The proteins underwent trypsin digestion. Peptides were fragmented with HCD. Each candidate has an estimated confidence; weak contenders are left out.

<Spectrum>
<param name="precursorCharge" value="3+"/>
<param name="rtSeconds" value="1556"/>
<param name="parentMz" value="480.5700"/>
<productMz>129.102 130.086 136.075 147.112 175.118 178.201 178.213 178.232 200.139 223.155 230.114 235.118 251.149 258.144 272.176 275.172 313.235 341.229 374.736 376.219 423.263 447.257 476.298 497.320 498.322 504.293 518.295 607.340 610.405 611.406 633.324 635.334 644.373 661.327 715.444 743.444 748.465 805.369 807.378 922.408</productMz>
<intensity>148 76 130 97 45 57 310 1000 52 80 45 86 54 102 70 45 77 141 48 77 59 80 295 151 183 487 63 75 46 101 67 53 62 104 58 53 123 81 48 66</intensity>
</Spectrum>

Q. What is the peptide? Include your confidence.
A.
- RALYMGDDAATQK 0.99

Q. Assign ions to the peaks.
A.
mz,ion
129.102,y1-18
130.086,y1-17
136.075,immonium Y
147.112,y1
258.144,y2-17
275.172,y2
313.235,a3
341.229,b3
376.219,y3
447.257,y4
476.298,a4
504.293,b4
518.295,y5
607.340,a5
633.324,y6
635.334,b5
805.369,y8
807.378,b7
922.408,b8

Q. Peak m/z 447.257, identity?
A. m/z 447.257 is y4: the last 4 residues (ATQK), charge 1+.

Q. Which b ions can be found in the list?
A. b3, b4, b5, b7 and b8.

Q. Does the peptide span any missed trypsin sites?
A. Missed cleavages: 1; C-terminal to R1.

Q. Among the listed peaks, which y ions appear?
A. y1, y2, y3, y4, y5, y6 and y8.